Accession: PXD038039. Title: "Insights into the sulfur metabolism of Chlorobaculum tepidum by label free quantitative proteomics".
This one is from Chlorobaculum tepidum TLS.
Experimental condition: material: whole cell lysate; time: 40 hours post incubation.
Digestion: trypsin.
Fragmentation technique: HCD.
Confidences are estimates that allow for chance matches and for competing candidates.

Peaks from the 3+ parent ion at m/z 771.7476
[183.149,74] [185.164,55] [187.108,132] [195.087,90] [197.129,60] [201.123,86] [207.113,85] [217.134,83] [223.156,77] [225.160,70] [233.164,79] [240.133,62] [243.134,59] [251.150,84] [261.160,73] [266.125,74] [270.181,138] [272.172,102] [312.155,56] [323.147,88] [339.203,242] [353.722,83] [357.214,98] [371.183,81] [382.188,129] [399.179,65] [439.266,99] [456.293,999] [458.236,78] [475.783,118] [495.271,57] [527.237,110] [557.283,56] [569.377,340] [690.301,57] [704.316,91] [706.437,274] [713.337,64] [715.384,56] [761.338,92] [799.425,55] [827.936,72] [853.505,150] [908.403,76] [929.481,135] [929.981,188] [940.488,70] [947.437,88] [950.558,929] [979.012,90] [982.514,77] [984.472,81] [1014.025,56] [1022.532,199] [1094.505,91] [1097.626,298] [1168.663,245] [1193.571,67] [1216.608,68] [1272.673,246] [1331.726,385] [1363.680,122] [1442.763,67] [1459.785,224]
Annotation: 187.11 [int. VS], 195.09 [int. GH], 223.16 [int. HI-CO], 251.15 [int. HI], 266.13 [int. HQ], 270.18 [b(3)], 323.15 [int. GHQ], 339.20 [b(4)-H2O], 353.72 [y(6)²⁺], 357.21 [b(4)], 382.19 [int. PFH], 399.18 [int. GFGH], 439.27 [y(4)-NH3], 456.29 [y(4)], 475.78 [y(8)²⁺], 495.27 [int. PFHI], 569.38 [y(5)], 706.44 [y(6)], 853.51 [y(7)], 929.48 [b(17)²⁺], 929.98 [b(17)²⁺ 13C], 950.56 [y(8)], 979.01 [y(17)²⁺], 982.51 [b(10)], 1014.03 [y(18)-NH3²⁺], 1022.53 [y(18)²⁺], 1097.63 [y(9)], 1168.66 [y(10)], 1216.61 [b(12)], 1331.73 [y(11)], 1363.68 [b(13)], 1442.76 [y(12)-NH3], 1459.79 [y(12)]
Peptide: GIVSVGFGHQYAFPFHIPIAR [firm]
Modified residues: none
Monoisotopic mass: 2312.2218 Da
Precursor mass error: -0.4 ppm
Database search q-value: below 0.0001
From protein: Glycosyltransferase (CT0344, Q8KFI2)
Species: Chlorobaculum tepidum
Precursor neutral mass: 2312.221 Da
Residues the ladder does not order: G1-V3, V5-H9, P18-R21